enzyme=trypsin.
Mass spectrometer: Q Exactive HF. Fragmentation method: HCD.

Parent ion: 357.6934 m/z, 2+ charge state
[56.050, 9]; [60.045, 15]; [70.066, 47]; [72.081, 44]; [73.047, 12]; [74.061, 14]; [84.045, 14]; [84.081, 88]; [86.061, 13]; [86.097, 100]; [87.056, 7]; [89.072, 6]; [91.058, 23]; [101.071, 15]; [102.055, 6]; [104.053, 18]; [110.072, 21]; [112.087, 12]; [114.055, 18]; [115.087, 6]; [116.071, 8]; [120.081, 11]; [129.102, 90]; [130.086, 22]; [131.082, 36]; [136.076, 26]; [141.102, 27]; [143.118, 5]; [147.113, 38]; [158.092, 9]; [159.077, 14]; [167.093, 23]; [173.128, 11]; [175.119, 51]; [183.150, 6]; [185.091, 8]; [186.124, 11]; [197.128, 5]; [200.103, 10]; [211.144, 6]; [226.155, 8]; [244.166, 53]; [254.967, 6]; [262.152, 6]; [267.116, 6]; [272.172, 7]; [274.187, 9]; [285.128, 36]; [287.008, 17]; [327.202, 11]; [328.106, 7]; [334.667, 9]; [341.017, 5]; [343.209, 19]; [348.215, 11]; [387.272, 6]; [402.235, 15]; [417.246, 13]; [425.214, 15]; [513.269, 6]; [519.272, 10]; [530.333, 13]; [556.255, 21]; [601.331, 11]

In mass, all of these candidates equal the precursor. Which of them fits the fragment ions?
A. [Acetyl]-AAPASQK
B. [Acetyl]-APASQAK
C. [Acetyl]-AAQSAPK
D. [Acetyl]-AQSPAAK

Option C. Counting the matched b and y ions gives 4 for A, 3 for B, 6 for C and 3 for D.

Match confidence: confident, 98%
Interpreted peaks:
  129.10 y1-18
  84.08 Imm-K-17
  244.17 y2
  70.07 Imm-P
  147.11 y1
  130.09 y1-17
  114.06 b1
  101.07 Imm-Q
  402.24 y4
  60.05 Imm-S
  84.05 Imm-Q-17
  86.06 a1
  601.33 y6
  226.16 y2-18
  185.09 b2
  513.27 y5-17